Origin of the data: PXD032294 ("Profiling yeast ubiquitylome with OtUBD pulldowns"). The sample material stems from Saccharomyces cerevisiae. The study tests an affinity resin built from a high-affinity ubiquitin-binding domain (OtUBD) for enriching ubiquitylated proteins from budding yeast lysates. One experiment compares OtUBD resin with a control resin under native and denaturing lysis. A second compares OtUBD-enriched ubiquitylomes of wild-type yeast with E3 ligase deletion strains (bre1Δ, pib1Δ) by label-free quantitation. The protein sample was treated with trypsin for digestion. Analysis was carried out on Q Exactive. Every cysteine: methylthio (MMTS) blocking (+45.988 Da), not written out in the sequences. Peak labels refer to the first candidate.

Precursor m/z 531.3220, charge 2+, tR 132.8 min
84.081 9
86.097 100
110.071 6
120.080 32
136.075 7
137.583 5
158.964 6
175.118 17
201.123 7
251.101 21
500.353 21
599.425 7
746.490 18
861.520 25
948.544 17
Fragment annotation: immonium L/I = 86.097, immonium F = 120.080, y1 = 175.118, b2 = 201.123, y4 = 500.353, y5 = 599.425, y6 = 746.490, y7 = 861.520, y8 = 948.544
Sequence: LSDFVVLIR 0.99
PTMs: none | Molecular formula: C50H84N12O13 | Monoisotopic mass: 1060.6281 Da | Mass error: +1.3 ppm | Matched intensity: 82% | Bonds covered: 6 of 8 | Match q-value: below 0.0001 | Precursor neutral mass: 1060.629 Da | Residues the ladder does not order: V6-I8